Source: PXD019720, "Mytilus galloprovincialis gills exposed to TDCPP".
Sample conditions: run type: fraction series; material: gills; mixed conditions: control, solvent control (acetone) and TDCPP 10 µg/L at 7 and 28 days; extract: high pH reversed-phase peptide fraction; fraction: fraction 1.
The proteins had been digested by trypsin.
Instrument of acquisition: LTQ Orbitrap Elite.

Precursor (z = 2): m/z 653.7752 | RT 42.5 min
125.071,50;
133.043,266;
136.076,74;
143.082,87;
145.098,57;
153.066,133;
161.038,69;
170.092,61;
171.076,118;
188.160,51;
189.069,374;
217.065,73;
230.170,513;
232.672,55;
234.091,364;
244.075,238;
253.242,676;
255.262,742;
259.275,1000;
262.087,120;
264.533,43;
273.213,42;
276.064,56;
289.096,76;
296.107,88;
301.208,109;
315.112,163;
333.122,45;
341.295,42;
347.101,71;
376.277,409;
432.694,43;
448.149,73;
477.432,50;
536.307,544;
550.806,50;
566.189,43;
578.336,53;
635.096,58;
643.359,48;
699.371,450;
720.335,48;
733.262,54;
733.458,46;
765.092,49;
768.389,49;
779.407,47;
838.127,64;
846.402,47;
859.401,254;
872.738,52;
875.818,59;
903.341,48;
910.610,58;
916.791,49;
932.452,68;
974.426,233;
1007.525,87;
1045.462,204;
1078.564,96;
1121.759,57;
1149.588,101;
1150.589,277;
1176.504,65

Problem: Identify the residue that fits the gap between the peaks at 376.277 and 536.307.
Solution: Measured gap 160.030 versus residue mass 160.031: a match to cysteine (C) with carbamidomethylation.

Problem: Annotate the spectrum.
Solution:
536.307 → y2
230.170 → tag ion
699.371 → y3
376.277 → y1
234.091 → a2
133.043 → a1
859.401 → y4
244.075 → b2-18
974.426 → y5
1045.462 → y6
315.112 → b3-18
262.087 → b2
136.076 → imm. Y
448.149 → b4
347.101 → internal ADC(cam)
333.122 → b3

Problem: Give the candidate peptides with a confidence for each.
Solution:
1. C(cam)TADC(cam)YC(cam)K(tmt) (confidence 0.99)

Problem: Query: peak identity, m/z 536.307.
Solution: It is y2 at m/z 536.307: the last 2 residues (CK), charge 1+.

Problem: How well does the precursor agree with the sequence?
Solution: The expected m/z is 653.7750, making the error +0.3 ppm.